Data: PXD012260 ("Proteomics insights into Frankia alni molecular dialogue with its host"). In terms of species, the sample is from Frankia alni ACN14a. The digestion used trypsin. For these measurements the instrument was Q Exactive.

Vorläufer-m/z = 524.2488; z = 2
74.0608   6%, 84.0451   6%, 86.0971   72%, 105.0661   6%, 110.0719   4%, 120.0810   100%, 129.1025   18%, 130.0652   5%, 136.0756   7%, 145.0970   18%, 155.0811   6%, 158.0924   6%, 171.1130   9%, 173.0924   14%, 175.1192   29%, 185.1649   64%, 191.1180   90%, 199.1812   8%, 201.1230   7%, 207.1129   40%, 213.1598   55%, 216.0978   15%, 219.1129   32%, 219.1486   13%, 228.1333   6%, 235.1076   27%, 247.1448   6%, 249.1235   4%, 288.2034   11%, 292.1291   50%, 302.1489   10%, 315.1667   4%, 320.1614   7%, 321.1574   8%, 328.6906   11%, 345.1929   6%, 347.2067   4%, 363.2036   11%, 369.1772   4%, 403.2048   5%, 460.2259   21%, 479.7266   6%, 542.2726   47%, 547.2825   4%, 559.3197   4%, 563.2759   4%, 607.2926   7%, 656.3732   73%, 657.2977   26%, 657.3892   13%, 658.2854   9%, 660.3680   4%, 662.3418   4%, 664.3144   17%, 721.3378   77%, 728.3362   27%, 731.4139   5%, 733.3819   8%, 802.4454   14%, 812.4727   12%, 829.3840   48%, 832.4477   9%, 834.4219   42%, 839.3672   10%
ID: AFTADGFYR (0.99)
PTMs: none | Chemical formula: C49H66N12O14 | Theoretical neutral mass: 1046.4821 Da | Bonds covered: 5 of 8 | Species: Frankia alni | Observed mass: 1046.483 Da
Peak annotations: 74.0608 is immonium T, 120.0810 is immonium F, 136.0756 is immonium Y, 158.0924 is y1-NH3, 175.1192 is y1, 191.1180 is a2, 219.1129 is b2, 302.1489 is b3-H2O, 320.1614 is b3, 321.1574 is y2-NH3, 479.7266 is y8-H2O 2+, 542.2726 is y4, 657.2977 is y5, 728.3362 is y6, 829.3840 is y7